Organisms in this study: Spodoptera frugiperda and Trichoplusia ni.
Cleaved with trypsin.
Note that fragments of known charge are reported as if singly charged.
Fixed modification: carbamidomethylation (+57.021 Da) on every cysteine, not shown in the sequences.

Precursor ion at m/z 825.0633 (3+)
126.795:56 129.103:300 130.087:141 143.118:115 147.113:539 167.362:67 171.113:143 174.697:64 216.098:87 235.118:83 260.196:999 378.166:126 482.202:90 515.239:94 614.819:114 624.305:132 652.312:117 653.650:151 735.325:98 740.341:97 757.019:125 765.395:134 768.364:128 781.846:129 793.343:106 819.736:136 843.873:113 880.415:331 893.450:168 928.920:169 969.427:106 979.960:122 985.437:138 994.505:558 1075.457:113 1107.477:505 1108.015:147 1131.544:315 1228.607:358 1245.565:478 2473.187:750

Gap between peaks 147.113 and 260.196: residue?
Spacing 113.083 -> leucine or isoleucine (L/I), residue mass 113.084.

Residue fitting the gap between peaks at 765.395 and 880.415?
The match is aspartate (D): gap 115.020, residue mass 115.027.

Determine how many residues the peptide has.
Peptide length = 21 residues.

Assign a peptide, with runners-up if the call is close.
1. VATNEHLDHNNPHTFEIEDLK - 99%

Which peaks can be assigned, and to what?
129.103 (y1-H2O), 130.087 (y1-NH3), 143.118 (a2), 147.113 (y1), 171.113 (b2), 216.098 (TN internal), 235.118 (PH internal), 260.196 (y2), 378.166 (TFE internal), 482.202 (TNEH internal), 515.239 (b5), 614.819 (y10++), 624.305 (a6), 652.312 (b6), 740.341 (b13++), 765.395 (b7), 768.364 (y19+++), 781.846 (b14-H2O++), 880.415 (b8), 893.450 (y7), 928.920 (b16++), 979.960 (y16++), 994.505 (y8), 1107.477 (b19++), 1228.607 (y10), 1245.565 (b11), 2473.187 (parent)